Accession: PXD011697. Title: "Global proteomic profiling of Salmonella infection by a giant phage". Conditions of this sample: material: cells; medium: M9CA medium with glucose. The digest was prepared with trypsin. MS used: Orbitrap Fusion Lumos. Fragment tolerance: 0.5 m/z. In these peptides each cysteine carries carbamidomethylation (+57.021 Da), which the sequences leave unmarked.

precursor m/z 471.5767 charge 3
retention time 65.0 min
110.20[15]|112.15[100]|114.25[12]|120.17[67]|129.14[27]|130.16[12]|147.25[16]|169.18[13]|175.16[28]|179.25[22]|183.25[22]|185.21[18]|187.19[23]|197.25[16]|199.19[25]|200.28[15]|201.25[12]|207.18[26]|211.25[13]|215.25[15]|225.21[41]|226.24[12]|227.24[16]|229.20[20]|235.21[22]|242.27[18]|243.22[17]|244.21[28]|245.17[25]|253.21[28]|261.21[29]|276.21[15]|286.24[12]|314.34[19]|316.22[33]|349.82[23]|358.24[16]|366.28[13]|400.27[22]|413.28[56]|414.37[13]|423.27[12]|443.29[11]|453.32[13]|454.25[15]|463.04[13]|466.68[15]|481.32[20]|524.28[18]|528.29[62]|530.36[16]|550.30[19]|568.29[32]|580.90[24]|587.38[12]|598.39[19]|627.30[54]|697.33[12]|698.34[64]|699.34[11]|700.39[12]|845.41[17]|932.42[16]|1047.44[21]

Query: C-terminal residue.
R = arginine.

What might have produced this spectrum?
[+42.0106]-PLLDSFAVDHTR, probability 99%

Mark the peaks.
112.15,a1
120.17,F immonium
698.34,y6
528.29,y4
413.28,y3
627.30,y5
225.21,a2
568.29,b5
175.16,y1
253.21,b2
207.18,y3++
580.90,y10++
235.21,b2-H2O
1047.44,y9
481.32,b4
550.30,b5-H2O
314.34,y5++
524.28,y9++
845.41,y7
358.24,b6++
932.42,y8
276.21,y2
466.68,y8++
110.20,H immonium
453.32,a4
414.37,y3 iso1
366.28,b3
423.27,y7++
697.33,b6-H2O
699.34,y6 iso1
443.29,b8++

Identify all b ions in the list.
b2, b3, b4, b5, b6 and b8.

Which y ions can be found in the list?
y1, y2, y3, y4, y5, y6, y7, y8, y9 and y10.

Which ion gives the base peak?
For m/z 112.15, the assignment is a1: the first residue (P), charge 1+, minus CO.